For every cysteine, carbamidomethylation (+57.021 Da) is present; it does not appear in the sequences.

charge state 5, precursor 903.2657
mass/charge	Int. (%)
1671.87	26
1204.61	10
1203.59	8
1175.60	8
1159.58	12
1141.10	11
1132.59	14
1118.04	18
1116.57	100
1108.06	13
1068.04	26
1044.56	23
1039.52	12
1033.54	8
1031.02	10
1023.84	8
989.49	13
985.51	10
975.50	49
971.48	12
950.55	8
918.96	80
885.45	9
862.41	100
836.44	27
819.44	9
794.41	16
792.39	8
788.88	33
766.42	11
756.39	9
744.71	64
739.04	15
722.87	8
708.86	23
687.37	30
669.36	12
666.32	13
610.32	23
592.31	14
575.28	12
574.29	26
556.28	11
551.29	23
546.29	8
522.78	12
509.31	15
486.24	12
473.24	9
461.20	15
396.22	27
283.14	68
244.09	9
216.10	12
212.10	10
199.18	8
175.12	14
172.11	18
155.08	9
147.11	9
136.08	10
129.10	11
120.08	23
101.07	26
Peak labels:
y1 +R	175.12
y4 +NVY	551.29
y5 +D	666.32
y6 +K	794.41
y8 +HL	1044.56
y8(2+)	522.78
y9 +D	1159.58
y12(2+) +GSI	708.86
y13(2+) +C	788.88
y14(2+) +F	862.41
y14(3+)	575.28
y15(2+) +I	918.96
y16(2+) +L	975.50
y17(2+) +Q	1039.52
y18(2+) +G	1068.04
y19(2+) +P	1116.57
y19(3+)	744.71
b4	461.20
b5 +L	574.29
b6 +L	687.37
b9 +SQS	989.49
b11 +VD	1203.59
b15	1671.87
b15(2+)	836.44
b21(2+)	1141.10
y17-NH3(2+)	1031.02
y19-NH3(2+)	1108.06
b5-H2O	556.28
b6-H2O	669.36
b7-H2O	756.39
b9-H2O	971.48
b21-NH3(2+)	1132.59
a5	546.29
a11	1175.60
int(PG)	155.08
int(SQ)	216.10
int(DQ)	244.09
int(QPG)	283.14
int(PGQL)	396.22
int(PDFL)	473.24
int(PGQLI)	509.31
int(PPSLSQ)	610.32
imm. Q	101.07
imm. F	120.08
imm. Y	136.08
Sequences that fit:
1) TPDFLLSQSVDQLARPPSLSQPGQLIFCGSIDHLKDNVYR | 98%
Calculated mass: 4511.2907 Da
Mass error: +0.3 ppm
Explained intensity: 84%
Bonds covered: 20 of 39
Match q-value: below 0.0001
Source protein: Protein FAM171A2 (Fam171a2, A2A699)
Species: Mus musculus
Measured neutral mass: 4511.292 Da

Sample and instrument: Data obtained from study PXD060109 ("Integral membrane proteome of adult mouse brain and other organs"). The origin of the sample is Mus musculus. Recorded for this sample: genotype: wild type; material: forebrain; extract: integral membrane fraction (carbonate-extracted); time: adult. The digest was prepared with trypsin.